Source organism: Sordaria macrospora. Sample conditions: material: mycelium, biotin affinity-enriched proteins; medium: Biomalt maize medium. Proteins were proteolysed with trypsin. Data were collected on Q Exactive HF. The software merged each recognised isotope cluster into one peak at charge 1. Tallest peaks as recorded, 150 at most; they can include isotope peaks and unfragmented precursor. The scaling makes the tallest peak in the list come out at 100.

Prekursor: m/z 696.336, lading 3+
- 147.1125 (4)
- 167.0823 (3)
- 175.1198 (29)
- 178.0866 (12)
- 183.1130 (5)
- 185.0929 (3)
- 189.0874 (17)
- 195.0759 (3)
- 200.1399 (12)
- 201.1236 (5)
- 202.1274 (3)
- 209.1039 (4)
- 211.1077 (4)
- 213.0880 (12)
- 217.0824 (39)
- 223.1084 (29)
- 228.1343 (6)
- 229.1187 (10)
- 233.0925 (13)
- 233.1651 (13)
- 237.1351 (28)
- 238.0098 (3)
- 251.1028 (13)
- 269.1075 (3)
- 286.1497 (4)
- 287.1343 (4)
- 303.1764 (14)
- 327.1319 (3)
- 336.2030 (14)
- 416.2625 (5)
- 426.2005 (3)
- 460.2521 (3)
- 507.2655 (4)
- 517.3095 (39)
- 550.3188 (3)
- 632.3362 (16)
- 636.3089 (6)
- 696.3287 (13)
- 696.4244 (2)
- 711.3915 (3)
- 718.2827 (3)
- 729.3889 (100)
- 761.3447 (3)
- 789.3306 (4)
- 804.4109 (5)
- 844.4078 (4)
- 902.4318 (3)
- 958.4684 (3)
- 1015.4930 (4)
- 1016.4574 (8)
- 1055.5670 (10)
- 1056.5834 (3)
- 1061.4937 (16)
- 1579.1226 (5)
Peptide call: YSAQMHAINLNDPDTLQR (0.99)
Molecular formula: C88H139N27O30S
Matched intensity: 68%
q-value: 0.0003
From protein: Eukaryotic translation initiation factor 3 subunit A (TIF32, A0A8S8ZVP5)
Residues: 238-255
Organism: Sordaria macrospora
Stretches of unproven order: Y1-S2, A3-A7
Labelled peaks:
y1 175.1198
int DP-CO 185.0929
int DT-CO 189.0874
int IN-CO 200.1399
int HA 209.1039
int DP 213.0880
int DT 217.0824
a2 223.1084
int IN 228.1343
b2-H2O 233.0925
b2 251.1028
int MH 269.1075
y2-NH3 286.1497
int SAQ 287.1343
y2 303.1764
int NDP 327.1319
y3 416.2625
y4 517.3095
y5 632.3362
y6-H2O 711.3915
y6 729.3889
a7 761.3447
b7 789.3306
y7 844.4078
b8 902.4318
y8 958.4684
b9 1016.4574